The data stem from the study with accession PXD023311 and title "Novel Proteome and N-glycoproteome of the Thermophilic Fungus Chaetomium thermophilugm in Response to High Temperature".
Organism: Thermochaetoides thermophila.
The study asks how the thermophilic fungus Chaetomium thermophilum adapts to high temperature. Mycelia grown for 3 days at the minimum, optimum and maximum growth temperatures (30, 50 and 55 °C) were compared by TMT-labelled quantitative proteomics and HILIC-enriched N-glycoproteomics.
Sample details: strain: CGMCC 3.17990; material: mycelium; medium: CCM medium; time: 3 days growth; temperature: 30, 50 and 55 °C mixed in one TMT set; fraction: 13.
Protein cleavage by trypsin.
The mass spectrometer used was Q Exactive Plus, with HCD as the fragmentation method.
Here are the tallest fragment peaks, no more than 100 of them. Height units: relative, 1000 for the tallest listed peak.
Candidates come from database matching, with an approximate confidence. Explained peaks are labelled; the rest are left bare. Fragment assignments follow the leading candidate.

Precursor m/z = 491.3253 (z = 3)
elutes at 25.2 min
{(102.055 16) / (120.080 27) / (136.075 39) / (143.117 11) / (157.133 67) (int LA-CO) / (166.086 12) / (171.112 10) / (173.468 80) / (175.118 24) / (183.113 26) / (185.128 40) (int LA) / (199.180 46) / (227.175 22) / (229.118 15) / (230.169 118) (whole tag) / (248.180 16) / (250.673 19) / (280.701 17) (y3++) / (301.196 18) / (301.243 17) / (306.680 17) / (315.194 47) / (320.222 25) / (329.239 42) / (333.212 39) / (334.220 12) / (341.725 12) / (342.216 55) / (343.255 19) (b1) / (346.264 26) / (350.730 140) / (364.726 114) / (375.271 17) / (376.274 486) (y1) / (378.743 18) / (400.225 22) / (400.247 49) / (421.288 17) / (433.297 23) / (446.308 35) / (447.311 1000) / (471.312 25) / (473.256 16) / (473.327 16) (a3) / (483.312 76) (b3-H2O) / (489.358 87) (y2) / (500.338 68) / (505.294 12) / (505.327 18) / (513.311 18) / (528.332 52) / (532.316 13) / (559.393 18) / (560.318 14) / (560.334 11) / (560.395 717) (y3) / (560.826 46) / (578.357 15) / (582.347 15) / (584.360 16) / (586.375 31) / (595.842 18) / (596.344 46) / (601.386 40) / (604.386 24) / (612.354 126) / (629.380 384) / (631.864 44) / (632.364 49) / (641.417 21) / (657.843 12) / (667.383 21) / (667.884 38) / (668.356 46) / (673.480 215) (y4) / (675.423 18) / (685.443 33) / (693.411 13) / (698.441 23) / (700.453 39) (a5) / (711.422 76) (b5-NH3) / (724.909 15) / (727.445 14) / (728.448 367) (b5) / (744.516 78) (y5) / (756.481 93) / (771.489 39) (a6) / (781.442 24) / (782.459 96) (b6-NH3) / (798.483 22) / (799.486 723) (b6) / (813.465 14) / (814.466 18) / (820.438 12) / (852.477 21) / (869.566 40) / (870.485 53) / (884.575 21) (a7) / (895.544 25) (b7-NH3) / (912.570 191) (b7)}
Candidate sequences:
- (+229.16)-LASNLALALK(+229.16), probability 0.70
- (+229.16)-LASNLAALLK(+229.16), probability 0.05
Two adjacent residues could be the other way round.
Neutral mass: 1470.954 Da